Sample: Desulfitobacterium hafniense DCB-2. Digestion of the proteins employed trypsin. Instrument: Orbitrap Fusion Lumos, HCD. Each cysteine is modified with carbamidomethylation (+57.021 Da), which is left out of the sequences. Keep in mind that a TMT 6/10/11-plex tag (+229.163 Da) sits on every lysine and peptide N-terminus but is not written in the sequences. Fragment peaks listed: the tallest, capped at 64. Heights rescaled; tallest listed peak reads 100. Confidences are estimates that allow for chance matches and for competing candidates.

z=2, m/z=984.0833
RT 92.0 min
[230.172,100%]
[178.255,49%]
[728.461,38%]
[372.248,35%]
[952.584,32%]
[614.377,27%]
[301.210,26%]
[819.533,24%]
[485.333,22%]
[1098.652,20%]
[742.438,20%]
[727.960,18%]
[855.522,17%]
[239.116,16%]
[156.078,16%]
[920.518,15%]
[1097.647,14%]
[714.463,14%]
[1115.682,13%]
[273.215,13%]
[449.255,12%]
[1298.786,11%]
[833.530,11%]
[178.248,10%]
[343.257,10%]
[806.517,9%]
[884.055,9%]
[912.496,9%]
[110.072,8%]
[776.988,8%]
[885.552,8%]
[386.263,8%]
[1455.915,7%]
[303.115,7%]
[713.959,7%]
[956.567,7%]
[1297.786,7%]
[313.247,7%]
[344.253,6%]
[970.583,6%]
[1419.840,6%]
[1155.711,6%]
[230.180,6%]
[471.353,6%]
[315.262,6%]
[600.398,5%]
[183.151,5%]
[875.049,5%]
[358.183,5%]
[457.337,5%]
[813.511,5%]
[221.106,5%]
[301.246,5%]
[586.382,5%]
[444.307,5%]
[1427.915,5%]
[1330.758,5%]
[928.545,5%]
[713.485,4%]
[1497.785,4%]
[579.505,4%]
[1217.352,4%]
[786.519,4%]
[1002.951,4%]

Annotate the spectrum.
110.07 -> immonium H, 156.08 -> y1, 230.17 -> tag ion, 239.12 -> y2-CH4SO, 273.22 -> a1, 301.21 -> b1, 303.12 -> y2, 344.25 -> a2, 358.18 -> int. PIM[Oxidation], 372.25 -> b2, 449.26 -> y4-CH4SO, 457.34 -> a3, 485.33 -> b3, 586.38 -> a4, 600.40 -> int. ELK, 614.38 -> b4, 713.49 -> int. LELK, 727.96 -> b9++, 742.44 -> b5, 806.52 -> y5-CH4SO, 855.52 -> b6, 1097.65 -> b8

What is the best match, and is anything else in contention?
AALEQLELKPIM[Oxidation]H - near certain

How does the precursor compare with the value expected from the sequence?
The calculated value is m/z 984.0736, and the resulting error is +9.8 ppm.

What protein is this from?
Nicotinate-nucleotide--dimethylbenzimidazole phosphoribosyltransferase (cobT, B8G2F3), residues 316 to 328.